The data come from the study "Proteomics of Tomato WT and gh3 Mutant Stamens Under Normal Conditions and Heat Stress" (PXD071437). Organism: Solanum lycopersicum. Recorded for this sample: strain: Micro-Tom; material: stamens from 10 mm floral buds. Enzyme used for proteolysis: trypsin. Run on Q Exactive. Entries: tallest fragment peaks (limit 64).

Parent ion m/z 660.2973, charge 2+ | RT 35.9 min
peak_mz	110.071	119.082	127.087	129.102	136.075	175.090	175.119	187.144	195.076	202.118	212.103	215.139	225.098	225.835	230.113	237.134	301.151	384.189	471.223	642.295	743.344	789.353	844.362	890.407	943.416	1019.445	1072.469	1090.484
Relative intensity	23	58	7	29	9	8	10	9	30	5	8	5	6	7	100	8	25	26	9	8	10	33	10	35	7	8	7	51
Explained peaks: 230.113 (b_2), 1090.484 (y_11), 890.407 (y_9), 789.353 (y_8), 384.189 (y_3), 301.151 (b_3), 110.071 (immonium H), 471.223 (y_4), 237.134 (internal HV), 212.103 (b_2-18), 1019.445 (y_10), 1072.469 (y_11-18), 225.098 (internal SH), 202.118 (a_2)
Best match: TQAETGGGFSHVE, high, 99%
Monoisotopic mass: 1318.5790 Da; Explained intensity: 62%; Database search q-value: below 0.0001; Measured neutral mass: 1318.580 Da